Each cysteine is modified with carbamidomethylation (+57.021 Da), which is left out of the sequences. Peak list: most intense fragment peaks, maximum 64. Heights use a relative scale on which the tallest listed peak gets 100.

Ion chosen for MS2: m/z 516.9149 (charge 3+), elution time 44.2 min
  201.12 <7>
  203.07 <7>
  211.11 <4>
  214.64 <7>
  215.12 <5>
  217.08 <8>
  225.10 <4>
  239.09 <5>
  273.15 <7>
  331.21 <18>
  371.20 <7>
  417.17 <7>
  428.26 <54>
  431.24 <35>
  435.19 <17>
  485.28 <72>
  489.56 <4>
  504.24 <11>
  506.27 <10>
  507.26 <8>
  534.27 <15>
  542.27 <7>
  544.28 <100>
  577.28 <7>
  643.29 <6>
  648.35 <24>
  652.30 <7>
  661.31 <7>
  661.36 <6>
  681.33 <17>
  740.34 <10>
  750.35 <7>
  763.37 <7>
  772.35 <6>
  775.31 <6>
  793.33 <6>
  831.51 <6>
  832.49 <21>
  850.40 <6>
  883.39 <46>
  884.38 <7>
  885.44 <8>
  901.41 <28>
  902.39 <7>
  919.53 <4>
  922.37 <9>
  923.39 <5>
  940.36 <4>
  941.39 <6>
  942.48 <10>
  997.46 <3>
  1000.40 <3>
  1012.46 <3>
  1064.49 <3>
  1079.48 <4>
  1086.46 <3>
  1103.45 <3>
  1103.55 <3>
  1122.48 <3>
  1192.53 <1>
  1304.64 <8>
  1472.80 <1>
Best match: EVSHVFSDYGPGVR - good, 90%
Mods: none
Theoretical neutral mass: 1547.7369 Da
Protein: P1, F-box associated domain containing (nccrp1, A0A060VU61)
Residues: 185-198
Observed mass: 1547.723 Da
Residues the ladder does not order: E1-V5, G12-R14
Annotation:
  201.12 a2
  211.11 b2-H2O
  214.64 y4++
  331.21 y3
  428.26 y4
  435.19 b4-H2O
  485.28 y5
  534.27 b5-H2O
  648.35 y6
  652.30 y12-NH3++
  681.33 b6-H2O
  763.37 y7
  850.40 y8
  883.39 b8-H2O
  901.41 b8
  997.46 y9
  1064.49 b9

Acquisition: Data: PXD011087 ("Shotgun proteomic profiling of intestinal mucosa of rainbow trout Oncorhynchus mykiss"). The specimen is from Oncorhynchus mykiss. Posterior intestinal mucosa scraped, pooled from 3 fish, lysed in urea/thiourea/CHAPS buffer, FASP digestion with trypsin/Lys-C, iRT peptides spiked; microflow C18 LC on TripleTOF 5600+, information-dependent acquisition (Top-40) for library, SWATH for quantification. Recorded for this sample: material: posterior intestinal mucosa; treatment: mock exposure (sterile tryptic soya broth); time: 3 days post exposure; extract: FASP tryptic digest. Digestion protease: trypsin. The instrument was TripleTOF 5600.